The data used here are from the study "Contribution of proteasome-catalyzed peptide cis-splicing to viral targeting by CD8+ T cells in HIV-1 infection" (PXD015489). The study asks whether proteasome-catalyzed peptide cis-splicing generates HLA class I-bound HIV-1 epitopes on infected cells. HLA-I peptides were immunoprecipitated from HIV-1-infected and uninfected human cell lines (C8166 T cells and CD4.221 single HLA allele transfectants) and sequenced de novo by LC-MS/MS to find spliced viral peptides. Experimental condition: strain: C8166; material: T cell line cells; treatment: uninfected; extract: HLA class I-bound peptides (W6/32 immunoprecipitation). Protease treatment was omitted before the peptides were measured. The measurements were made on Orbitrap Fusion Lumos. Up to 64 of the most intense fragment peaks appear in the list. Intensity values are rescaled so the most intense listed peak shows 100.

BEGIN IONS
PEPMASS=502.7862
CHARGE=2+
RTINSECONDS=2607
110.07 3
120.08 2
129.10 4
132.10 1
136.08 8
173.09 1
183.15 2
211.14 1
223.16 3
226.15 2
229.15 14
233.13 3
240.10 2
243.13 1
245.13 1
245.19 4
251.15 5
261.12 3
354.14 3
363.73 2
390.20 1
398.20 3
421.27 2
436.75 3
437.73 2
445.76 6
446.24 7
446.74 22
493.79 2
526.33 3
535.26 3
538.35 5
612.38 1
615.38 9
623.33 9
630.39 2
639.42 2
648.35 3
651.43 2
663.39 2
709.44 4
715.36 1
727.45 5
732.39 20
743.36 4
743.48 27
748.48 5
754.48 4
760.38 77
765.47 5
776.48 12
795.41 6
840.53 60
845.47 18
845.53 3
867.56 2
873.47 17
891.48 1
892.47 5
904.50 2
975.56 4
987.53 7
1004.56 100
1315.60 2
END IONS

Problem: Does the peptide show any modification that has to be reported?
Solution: Yes. Modification(s): cyclisation to pyroglutamate on the N-terminus.

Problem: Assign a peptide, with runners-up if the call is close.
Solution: [Gln->pyro-Glu]-QQNLRHIL
Match probability: 99%
Runners-up: none

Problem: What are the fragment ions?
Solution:
132.10	y1
245.19	y2
538.35	y4
651.43	y5
765.47	y6
240.10	b2
354.14	b3
623.33	b5
760.38	b6
873.47	b7
743.36	b6-NH3
732.39	a6
845.47	a7
1004.56	parent
110.07	Imm-H
Probable second peptide in the scan: HLLNKGLPL/2 at m/z 502.82, with y2 229.15, b2 251.15, b6 663.39, y7 754.48, b7 776.48, y8 867.56